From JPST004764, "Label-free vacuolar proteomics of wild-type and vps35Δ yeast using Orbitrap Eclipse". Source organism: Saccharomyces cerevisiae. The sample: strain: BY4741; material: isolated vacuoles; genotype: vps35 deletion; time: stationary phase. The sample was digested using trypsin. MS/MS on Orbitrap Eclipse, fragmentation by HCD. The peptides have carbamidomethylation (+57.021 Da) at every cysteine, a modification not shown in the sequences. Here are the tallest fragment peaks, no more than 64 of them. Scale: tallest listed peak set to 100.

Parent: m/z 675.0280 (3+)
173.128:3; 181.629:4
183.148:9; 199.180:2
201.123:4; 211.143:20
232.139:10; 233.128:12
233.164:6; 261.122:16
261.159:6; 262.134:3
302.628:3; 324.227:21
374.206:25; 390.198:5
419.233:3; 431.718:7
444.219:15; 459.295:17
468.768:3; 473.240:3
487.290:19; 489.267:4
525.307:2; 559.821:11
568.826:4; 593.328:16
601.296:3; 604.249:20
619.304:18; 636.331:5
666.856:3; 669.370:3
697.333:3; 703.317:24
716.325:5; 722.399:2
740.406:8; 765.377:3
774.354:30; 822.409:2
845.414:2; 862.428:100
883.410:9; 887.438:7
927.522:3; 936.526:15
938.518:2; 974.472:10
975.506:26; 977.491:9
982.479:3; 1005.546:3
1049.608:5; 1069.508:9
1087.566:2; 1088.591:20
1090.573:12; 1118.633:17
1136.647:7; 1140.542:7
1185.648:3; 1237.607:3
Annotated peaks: 232.139 y2+, 444.219 y4+, 604.249 y5+, 302.628 y5++, 703.317 y6+, 774.354 y7+, 887.438 y8+, 974.472 y9+, 261.159 b2+, 669.370 b6+, 740.406 b7+, 419.233 b8++, 936.526 b9+, 468.768 b9++, 1049.608 b10+, 525.307 b10++, 1136.647 b11+, 568.826 b11++, 722.399 b7-H2O+, 1118.633 b11-H2O+, 559.821 b11-H2O++, 233.164 a2+
Top hit: LFLGHTAPVISIAVCPDGR, 0.99
PTMs: only the fixed ones
Formula: C91H147N25O25S
Calculated monoisotopic mass: 2022.0721 Da
Error: -4.9 ppm
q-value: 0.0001
From protein: SAGA complex/transcription factor TFIID complex subunit TAF5 (TAF5, P38129)
Organism: Saccharomyces cerevisiae
Neutral mass: 2022.062 Da
Another precursor seems to contribute: YPLLPEFVQDK (2+, m/z 674.86): 261.122 b2+, 374.206 b3+, 390.198 y3+, 487.290 b4+, 489.267 y4+, 636.331 y5+, 765.377 y6+, 862.428 y7+, 975.506 y8+, 1088.591 y9+, 1185.648 y10+